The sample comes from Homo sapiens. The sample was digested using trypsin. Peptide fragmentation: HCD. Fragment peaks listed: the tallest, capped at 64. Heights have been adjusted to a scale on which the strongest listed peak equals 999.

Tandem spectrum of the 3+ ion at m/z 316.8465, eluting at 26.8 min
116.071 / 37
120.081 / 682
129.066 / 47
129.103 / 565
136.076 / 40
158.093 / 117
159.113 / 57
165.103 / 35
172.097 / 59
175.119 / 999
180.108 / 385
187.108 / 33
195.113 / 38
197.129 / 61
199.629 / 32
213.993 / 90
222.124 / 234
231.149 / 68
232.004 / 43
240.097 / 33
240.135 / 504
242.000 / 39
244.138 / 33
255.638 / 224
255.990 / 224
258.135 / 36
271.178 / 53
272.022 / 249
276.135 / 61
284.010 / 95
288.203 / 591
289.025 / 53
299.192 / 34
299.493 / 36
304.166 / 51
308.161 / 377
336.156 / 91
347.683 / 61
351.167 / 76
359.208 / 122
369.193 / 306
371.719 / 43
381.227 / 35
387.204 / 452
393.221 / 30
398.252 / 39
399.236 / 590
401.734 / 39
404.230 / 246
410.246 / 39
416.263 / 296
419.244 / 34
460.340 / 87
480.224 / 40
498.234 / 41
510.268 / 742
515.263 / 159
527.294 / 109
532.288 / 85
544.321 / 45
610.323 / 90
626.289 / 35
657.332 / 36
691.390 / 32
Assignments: [(120.081, "F immonium"), (158.093, "y1-NH3"), (175.119, "y1"), (240.135, "b2-H2O"), (258.135, "b4-H2O^2+"), (271.178, "y2-NH3"), (276.135, "int. FQ"), (288.203, "y2"), (387.204, "b3-H2O"), (398.252, "y3-H2O"), (399.236, "y3-NH3"), (401.734, "y6-NH3^2+"), (404.230, "int. KFQ"), (410.246, "y6^2+"), (416.263, "y3"), (515.263, "b4-H2O"), (527.294, "y4-NH3"), (532.288, "int. KFQQ"), (544.321, "y4"), (691.390, "y5")]
Peptide: EKFQQLR
Assignment confidence: 0.99
Molecular formula: C42H69N13O12; Precursor error: -1.3 ppm; Bond coverage: 6 of 6; Stretches of unproven order: none